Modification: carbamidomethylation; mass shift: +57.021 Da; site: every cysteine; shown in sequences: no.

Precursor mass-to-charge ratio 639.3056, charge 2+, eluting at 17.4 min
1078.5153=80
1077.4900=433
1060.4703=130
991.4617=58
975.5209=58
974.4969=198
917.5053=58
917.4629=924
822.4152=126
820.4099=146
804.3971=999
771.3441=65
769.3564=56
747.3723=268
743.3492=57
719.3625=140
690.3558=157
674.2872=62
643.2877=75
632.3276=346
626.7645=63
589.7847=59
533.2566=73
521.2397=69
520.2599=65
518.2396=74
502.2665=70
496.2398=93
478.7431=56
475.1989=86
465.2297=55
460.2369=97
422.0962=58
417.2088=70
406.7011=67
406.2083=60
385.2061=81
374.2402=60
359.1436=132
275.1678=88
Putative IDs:
1. TVCPTSVEEQK | firm, 99%
Molecular formula: C52H88N14O21S | Theoretical neutral mass: 1276.5969 Da | Precursor error: -0.2 ppm | Bonds covered: 7 of 10 | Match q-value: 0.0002 | Protein: Semaphorin 7A (JohnMiltonHagen blood group) (sema7a, A0A8C9ZEI2) | Residues: 501-511 | Neutral mass: 1276.597 Da | Order taken from the database: T1-V2, Q10-K11
Fragment ions: 275.1678 y_2 | 533.2566 y_4 | 632.3276 y_5 | 719.3625 y_6 | 820.4099 y_7 | 917.4629 y_8 | 1060.4703 y_9-NH3 | 1077.4900 y_9
Another precursor seems to contribute: GSCGIGGGIGGGSSR [z=2] - 406.2083 y_4 | 475.1989 b_5 | 690.3558 y_8 | 747.3723 y_9 | 804.3971 y_10

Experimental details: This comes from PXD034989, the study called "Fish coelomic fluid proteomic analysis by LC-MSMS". Proteins were cut into peptides with trypsin. Run on timsTOF Pro.